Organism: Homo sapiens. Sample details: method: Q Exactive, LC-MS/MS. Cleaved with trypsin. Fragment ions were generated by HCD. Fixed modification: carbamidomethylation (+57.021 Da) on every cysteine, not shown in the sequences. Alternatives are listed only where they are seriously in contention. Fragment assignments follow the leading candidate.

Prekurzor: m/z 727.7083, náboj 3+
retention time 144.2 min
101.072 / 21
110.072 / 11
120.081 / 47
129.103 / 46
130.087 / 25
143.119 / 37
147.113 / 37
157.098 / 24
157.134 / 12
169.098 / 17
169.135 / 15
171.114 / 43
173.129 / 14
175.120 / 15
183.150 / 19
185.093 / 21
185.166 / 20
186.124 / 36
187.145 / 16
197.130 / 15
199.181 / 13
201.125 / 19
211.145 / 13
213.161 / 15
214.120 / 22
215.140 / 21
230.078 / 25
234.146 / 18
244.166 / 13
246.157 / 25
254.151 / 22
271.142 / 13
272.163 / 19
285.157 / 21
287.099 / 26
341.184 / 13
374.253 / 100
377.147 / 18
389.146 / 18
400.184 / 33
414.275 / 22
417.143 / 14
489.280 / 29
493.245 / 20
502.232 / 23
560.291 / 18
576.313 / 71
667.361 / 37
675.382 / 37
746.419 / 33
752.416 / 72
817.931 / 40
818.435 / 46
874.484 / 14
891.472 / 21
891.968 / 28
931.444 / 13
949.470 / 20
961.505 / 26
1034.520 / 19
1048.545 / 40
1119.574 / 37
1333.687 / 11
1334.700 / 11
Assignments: y(1) (147.113), y(3) (374.253), y(4) (489.280), y(5) (576.313), y(6) (675.382), y(7) (746.419), y(8) (874.484), y(9) (961.505), y(10) (1048.545), y(11) (1119.574), y(11)^2 (560.291), y(13)^2 (667.361), y(15)^2 (752.416), y(16)^2 (817.931), y(17)^2 (891.472), y(20)^2 (1034.520), b(2) (171.114), b(3) (285.157), b(4) (400.184), y(1)-H2O (129.103), y(1)-NH3 (130.087), b(9)-H2O (931.444), a(2) (143.119), int. IT-CO (187.145), int. IT-H2O (197.130), int. IT (215.140), int. ND (230.078), int. GIT-H2O (254.151), int. GIT (272.163), int. GND (287.099), int. NDF (377.147), imm(Q) (101.072), imm(F) (120.081), y(16)^2 iso1 (818.435), y(17)^2 iso1 (891.968)
Best candidate: LGNDFMGITLASSQAVSN(deam)ARK
How sure: 0.99
Close rivals: n/a
Modifications: deamidation on N18; Mass error: +6.2 ppm; Share of listed intensity explained: 70%; Backbone bonds with an ion: 17 of 20; Protein's organism: Homo sapiens; Observed mass: 2180.103 Da